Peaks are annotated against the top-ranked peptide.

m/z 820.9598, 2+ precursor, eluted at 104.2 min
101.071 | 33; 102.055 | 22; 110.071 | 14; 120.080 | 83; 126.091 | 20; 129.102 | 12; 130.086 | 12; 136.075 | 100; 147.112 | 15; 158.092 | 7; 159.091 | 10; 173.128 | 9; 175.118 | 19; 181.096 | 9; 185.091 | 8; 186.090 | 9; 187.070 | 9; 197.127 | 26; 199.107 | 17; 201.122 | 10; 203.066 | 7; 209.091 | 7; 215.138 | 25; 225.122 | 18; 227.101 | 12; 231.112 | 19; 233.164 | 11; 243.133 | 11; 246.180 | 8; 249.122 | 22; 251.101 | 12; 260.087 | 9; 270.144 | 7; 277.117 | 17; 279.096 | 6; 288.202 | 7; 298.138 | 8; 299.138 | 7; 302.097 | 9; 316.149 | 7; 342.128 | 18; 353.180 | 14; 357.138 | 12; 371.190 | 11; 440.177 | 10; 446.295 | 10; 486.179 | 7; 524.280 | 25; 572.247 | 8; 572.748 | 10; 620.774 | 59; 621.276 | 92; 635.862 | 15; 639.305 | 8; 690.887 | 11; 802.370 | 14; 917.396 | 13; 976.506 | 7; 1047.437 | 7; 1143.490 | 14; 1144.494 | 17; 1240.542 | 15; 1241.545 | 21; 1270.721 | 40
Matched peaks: 1270.721 (y(12)+), 101.071 (Imm-Q), 215.138 (a(2)+), 102.055 (a(1)+), 225.122 (b(2)-H2O+), 147.112 (y(1)+), 635.862 (y(12)++), 353.180 (b(3)-H2O+), 130.086 (y(1)-NH3+), 129.102 (y(1)-H2O+), 371.190 (b(3)+), 243.133 (b(2)+), 690.887 (y(13)-H2O++), 446.295 (y(4)+), 246.180 (y(2)+)
Leading candidate: ELQPSGDELLISLVK (0.90)
PTMs: none; Formula: C73H125N17O25; Monoisotopic mass: 1639.9033 Da; Precursor mass error: +1.1 ppm; Bond coverage: 5 of 14; Source protein: PPM-type phosphatase domain-containing protein (Bma-fem-2, A0A4E9F1P8); Taxon: Brugia malayi; Observed mass: 1639.905 Da
Probably mixed in: EFYSDGEFIEPPEDYDFTTR [z=3] - 175.118 (y(1)+), 277.117 (b(2)+), 440.177 (b(3)+), 524.280 (y(4)+), 639.305 (y(5)+), 802.370 (y(6)+), 917.396 (y(7)+), 1143.490 (y(9)+), 1240.542 (y(10)+)

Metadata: Taxonomy: Brugia malayi. Sample details: material: microfilariae; time: microfilariae; treatment: PNGase F deglycosylation in 18O water; extract: total tryptic peptides (no enrichment). The digest was prepared with trypsin. The peptide ions were fragmented by HCD; the mass spectrometer was Q Exactive.